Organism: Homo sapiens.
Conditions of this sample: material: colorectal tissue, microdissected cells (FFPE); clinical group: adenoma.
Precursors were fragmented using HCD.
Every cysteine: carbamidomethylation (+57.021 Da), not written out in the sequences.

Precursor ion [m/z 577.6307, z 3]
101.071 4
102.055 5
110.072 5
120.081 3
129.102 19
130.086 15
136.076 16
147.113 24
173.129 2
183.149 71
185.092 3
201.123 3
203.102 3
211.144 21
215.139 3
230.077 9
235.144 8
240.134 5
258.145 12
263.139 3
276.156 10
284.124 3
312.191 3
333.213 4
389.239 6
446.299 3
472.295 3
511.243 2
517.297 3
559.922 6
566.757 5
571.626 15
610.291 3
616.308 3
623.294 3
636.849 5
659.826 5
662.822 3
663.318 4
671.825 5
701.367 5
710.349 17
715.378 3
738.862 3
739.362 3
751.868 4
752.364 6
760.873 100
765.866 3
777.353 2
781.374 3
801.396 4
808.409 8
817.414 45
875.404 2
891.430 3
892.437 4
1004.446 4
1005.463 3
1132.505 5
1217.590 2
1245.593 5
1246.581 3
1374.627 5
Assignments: y1+ +K = 147.113 | y2+ +E = 276.156 | y3+ +L = 389.239 | y4+ +Q = 517.297 | y9++ = 610.291 | y10++ +V = 659.826 | y11++ +T = 710.349 | y12++ +T = 760.873 | y13++ +L = 817.414 | b2+ +PL = 211.144 | b3+ +T = 312.191 | b11++ = 671.825 | y1-H2O+ = 129.102 | y1-NH3+ = 130.086 | y2-H2O+ = 258.145 | y12-H2O++ = 751.868 | y12-NH3++ = 752.364 | y13-H2O++ = 808.409 | b11-H2O++ = 662.822 | b11-NH3++ = 663.318 | a2+ = 183.149 | precursor-H2O+++ = 571.626 | TV-CO internal = 173.129 | TT-H2O internal = 185.092 | TV internal = 201.123 | TT internal = 203.102 | LT internal = 215.139 | immonium Q = 101.071 | immonium E = 102.055
Rank 1: PLTTVREQCEQLEK (almost certain)
PTMs: only the fixed ones
Chemical formula: C72H123N21O26S
Theoretical neutral mass: 1729.8669 Da
Intensity explained: 74%
Bonds covered: 9 of 13
Neutral mass: 1729.870 Da
Order taken from the database: R6-E10